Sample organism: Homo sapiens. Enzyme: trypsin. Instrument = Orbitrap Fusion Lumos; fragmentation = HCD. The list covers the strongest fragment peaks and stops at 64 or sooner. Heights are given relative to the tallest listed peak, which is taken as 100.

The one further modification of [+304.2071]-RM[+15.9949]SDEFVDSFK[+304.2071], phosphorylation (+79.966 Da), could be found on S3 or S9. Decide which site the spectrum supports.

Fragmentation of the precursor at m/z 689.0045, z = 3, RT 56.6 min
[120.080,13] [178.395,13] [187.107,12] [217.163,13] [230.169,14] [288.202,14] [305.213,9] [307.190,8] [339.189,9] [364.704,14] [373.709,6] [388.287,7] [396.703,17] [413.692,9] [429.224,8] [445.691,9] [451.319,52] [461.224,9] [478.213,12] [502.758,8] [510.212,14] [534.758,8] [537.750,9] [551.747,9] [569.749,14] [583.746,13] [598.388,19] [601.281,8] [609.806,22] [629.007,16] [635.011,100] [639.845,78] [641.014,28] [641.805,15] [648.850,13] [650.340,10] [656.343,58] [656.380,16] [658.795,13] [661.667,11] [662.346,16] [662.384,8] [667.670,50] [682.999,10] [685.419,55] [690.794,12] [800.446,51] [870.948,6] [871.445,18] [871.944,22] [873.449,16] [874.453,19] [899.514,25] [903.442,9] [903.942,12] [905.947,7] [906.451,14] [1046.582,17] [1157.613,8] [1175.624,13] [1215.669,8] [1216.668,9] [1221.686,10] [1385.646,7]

A modification at S3 accounts for y3 at 685.419, y4 at 800.446 and y5 at 899.514, whereas one at S9 does not. Modification site S3, peptide [+304.2071]-RM[+15.9949]S[+79.9663]DEFVDSFK[+304.2071].

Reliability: very high, 99%
Interpreted peaks: immonium F (120.080) | whole tag (305.213) | b3-H3PO4(2+) (339.189) | b4-H3PO4(2+) (396.703) | b4(2+) (445.691) | y1 (451.319) | b5-H3PO4(2+) (461.224) | b5(2+) (510.212) | b6-H3PO4(2+) (534.758) | b6(2+) (583.746) | y2 (598.388) | b8-H3PO4(2+) (641.805) | precursor-H3PO4(3+) (656.343) | precursor-CH4SO(3+) (667.670) | precursor-H2O(3+) (682.999) | y3 (685.419) | b8(2+) (690.794) | y4 (800.446) | y5 (899.514) | y6 (1046.582) | y7-H2O (1157.613) | y7 (1175.624)